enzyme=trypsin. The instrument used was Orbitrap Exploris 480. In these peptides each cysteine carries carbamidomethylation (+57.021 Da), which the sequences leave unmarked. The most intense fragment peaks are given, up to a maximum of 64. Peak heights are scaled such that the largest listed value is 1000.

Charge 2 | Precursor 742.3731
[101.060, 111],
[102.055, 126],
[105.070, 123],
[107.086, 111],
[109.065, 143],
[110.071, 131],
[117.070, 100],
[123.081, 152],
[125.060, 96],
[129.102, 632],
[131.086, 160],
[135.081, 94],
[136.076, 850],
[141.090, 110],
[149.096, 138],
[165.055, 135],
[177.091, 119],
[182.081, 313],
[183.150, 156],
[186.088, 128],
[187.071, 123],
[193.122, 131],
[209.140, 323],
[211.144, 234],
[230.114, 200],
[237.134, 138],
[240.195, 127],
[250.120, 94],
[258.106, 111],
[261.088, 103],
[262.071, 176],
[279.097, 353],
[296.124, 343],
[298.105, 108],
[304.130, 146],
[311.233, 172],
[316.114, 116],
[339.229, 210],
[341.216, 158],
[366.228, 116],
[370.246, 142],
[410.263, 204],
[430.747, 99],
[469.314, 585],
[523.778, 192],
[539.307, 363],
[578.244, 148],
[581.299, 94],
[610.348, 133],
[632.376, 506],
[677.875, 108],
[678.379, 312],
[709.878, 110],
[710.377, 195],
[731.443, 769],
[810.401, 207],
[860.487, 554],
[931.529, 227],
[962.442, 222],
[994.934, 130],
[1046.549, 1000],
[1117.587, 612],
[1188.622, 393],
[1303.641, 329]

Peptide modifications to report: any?
None to report.

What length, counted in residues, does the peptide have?
Residue count: 14.

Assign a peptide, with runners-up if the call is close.
1) KGALVYVEADAANY 99%

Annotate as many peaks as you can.
102.055 E immonium, 136.076 Y immonium, 182.081 y1, 186.088 int(AN), 187.071 int(AD), 258.106 int(ADA), 279.097 y2-NH3, 296.124 y2, 298.105 int(EAD-H2O), 316.114 int(EAD), 341.216 int(GALV), 366.228 b7 2+, 370.246 b4, 430.747 b8 2+, 469.314 b5, 523.778 b10 2+, 632.376 b6, 731.443 b7, 860.487 b8, 931.529 b9, 1046.549 b10, 1117.587 b11, 1188.622 b12